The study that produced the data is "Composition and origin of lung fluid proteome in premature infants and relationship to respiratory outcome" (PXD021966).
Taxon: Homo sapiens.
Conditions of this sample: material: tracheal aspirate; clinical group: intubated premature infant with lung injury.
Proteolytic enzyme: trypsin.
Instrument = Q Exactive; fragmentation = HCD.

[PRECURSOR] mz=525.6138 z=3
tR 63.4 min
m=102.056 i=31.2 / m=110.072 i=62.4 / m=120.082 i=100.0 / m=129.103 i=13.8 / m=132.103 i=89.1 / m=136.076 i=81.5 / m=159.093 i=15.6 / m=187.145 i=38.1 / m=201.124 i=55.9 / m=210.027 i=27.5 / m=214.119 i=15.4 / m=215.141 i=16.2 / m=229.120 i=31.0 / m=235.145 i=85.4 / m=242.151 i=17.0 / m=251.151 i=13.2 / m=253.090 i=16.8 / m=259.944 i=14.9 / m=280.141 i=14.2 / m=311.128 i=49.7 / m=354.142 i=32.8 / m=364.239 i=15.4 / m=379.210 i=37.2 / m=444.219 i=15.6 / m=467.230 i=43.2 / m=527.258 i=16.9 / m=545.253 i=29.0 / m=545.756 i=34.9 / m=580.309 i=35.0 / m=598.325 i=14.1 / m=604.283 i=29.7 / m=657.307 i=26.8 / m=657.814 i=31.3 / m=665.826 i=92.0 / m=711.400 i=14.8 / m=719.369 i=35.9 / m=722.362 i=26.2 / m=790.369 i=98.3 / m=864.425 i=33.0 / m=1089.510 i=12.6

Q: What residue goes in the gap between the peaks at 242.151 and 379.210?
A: Here the gap is 137.059, a match for histidine (H) with its residue mass of 137.059.

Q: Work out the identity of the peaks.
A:
665.826	b11(2+)
132.103	y1
110.072	immonium H
467.230	int(LTHD)
379.210	b3
580.309	y5-18
864.425	b7
354.142	int(THD)
657.814	b11-17(2+) 13C
102.056	immonium E
657.307	b11-17(2+)
722.362	b12(2+)
242.151	b2
711.400	y6
598.325	y5

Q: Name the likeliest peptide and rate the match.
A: {"LQHLENELTHDII": "99%"}

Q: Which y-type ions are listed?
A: y1, y5 and y6.

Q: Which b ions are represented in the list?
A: b2, b3, b7, b11 and b12.

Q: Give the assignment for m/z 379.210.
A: That's b3 at m/z 379.210, in other words the first 3 residues (LQH), charge 1+.

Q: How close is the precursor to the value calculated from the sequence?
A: Calc. m/z 525.6106, error +6.1 ppm.